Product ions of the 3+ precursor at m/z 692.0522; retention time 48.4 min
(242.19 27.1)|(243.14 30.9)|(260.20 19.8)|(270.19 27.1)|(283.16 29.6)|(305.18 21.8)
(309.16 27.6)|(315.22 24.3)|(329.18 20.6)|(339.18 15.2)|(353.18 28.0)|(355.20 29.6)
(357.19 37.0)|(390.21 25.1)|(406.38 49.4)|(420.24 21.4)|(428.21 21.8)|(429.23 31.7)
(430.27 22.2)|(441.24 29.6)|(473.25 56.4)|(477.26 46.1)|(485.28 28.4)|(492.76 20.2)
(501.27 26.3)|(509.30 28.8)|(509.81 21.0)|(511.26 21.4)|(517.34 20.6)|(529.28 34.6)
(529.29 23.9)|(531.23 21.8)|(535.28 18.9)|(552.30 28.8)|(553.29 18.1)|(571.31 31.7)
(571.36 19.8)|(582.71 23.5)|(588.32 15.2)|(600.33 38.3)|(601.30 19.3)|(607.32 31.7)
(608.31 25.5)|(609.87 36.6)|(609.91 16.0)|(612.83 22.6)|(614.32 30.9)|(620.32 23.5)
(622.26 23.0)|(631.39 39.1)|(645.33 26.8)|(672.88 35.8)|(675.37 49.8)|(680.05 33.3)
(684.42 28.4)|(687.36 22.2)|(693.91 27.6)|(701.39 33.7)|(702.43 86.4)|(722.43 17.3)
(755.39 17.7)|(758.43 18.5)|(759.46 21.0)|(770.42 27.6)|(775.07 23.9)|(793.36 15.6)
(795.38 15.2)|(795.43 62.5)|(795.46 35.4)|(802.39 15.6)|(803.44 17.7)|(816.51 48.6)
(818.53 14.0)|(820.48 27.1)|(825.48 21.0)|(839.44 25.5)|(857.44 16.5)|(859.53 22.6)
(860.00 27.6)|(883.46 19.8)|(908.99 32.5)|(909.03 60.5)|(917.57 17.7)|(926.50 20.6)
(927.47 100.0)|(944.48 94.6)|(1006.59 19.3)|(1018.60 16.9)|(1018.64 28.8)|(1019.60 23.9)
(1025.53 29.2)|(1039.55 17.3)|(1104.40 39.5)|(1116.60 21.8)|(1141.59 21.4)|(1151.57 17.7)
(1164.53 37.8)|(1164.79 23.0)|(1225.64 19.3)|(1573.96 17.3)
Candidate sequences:
* AADVKDVASSITTIANEKLK	good
Modified residues: none
Precursor mass error: +1.5 ppm
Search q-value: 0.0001
Measured neutral mass: 2073.135 Da
Fragment assignments: b5++ 243.14, y2 260.20, b9++ 429.23, b5 485.28, y9++ 509.30, y4 517.34, b11++ 529.28, y5 631.39, y6-H2O 684.42, y6 702.43, b8 770.42, y15++ 795.43, b9-H2O 839.44, b9 857.44, y17++ 909.03, b10 944.48, b11-H2O 1039.55, b12-NH3 1141.59

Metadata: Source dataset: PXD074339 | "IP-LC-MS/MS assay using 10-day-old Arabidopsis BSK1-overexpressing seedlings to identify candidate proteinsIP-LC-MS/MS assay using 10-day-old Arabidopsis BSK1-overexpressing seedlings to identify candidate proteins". Organism: Arabidopsis thaliana. Sample conditions: material: seedlings; time: 10 days; extract: anti-GFP immunoprecipitation. Digestion of the proteins employed trypsin. Acquired on timsTOF Pro with CID.